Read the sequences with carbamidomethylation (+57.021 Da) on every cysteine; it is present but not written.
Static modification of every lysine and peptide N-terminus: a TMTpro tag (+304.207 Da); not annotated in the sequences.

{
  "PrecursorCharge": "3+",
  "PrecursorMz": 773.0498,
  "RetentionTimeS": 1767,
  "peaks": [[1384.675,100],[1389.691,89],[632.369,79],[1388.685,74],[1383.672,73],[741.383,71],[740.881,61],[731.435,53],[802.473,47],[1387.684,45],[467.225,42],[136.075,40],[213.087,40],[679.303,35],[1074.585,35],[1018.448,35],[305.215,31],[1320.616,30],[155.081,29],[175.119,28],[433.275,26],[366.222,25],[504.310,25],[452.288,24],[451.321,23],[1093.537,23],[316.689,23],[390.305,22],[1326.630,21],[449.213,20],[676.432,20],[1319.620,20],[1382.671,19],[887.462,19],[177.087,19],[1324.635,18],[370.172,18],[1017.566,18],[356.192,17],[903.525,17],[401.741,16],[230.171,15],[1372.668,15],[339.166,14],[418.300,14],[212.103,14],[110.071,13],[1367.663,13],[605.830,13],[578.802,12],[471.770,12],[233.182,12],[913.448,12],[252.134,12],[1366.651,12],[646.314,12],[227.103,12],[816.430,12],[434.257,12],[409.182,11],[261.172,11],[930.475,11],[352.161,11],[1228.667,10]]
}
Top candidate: QAQVATGGGPGAPPGSQPDYSA (99%)
Modifications: only the fixed ones | Formula: C93[13C]7H154N26[15N]2O35 | Monoisotopic mass: 2316.1307 Da | Matched intensity: 30% | Backbone bonds with an ion: 11 of 21 | Protein: Far upstream element-binding protein 2 (KHSRP, Q92945) | Species: Homo sapiens | Measured neutral mass: 2316.128 Da | Termini: one end was not made by the enzyme | Residues the ladder does not order: P10-G11, P13-Y20, S21-A22
Ion assignments:
m/z 177.087: y2
m/z 1018.448: y10
m/z 433.275: b1
m/z 504.310: b2
m/z 632.369: b3
m/z 731.435: b4
m/z 802.473: b5
m/z 903.525: b6
m/z 1017.566: b8
m/z 1074.585: b9
m/z 1228.667: b11
m/z 212.103: internal GGP
m/z 252.134: internal PPG
m/z 339.166: internal PPGS
m/z 370.172: internal PGSQ
m/z 467.225: internal PPGSQ
m/z 136.075: Y immonium
m/z 305.215: cleaved tag

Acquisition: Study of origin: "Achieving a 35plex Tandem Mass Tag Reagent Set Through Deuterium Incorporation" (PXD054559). The sample material stems from Homo sapiens. Sample conditions: material: cells. Peptides were generated by digestion with trypsin. The method of fragmentation was HCD.